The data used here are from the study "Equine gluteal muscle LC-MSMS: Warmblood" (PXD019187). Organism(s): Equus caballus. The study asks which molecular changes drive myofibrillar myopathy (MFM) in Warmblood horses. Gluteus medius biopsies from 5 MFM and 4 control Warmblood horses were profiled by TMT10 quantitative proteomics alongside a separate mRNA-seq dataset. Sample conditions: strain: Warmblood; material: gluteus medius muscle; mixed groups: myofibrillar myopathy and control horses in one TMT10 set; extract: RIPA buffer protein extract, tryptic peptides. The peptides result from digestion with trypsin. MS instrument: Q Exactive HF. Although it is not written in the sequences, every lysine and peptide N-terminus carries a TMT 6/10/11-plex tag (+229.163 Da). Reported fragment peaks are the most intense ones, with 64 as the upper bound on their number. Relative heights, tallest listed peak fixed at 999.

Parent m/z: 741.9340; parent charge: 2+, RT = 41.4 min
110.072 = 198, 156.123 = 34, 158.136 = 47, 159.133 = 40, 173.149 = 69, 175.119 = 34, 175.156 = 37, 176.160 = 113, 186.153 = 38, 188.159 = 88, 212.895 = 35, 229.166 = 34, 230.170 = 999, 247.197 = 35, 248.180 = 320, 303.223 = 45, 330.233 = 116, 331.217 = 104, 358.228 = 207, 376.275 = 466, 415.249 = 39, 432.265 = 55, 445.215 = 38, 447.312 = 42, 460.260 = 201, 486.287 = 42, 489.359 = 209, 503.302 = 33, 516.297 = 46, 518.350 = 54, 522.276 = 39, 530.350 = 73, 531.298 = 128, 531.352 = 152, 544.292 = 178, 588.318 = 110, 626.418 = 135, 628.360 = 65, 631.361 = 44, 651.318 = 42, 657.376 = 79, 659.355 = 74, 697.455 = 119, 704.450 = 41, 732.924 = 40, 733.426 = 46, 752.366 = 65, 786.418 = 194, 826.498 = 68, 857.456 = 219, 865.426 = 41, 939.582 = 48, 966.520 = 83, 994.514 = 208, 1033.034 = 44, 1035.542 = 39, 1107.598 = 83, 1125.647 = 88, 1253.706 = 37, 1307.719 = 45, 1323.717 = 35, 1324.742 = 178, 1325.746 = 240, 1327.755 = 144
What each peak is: Imm-H at 110.07, tag ion at 230.17, a1+ at 330.23, b1+ at 358.23, y1+ at 376.28, b2+ at 415.25, y2+ at 489.36, a3+ at 516.30, b3+ at 544.29, y3+ at 626.42, b4+ at 657.38, y4+ at 697.46, precursor-H2O++ at 732.92, precursor-NH3++ at 733.43, b5+ at 786.42, y5+ at 826.50, b6+ at 857.46, y6+ at 939.58, a7+ at 966.52, b7+ at 994.51, b8+ at 1107.60, y8+ at 1125.65
Best match: QGEIEAHIK (0.99)
Mods: only the fixed ones
Elemental formula: C60[13C]8H113N15[15N]2O19
Theoretical neutral mass: 1481.8608 Da
Precursor mass error: -4.9 ppm
Cleavages seen: 8 of 8
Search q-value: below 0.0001
Source protein: Dystrophin (DMD, A0A9L0RJK9)
Position in protein: 2455-2463
Measured neutral mass: 1481.853 Da
Order taken from the database: none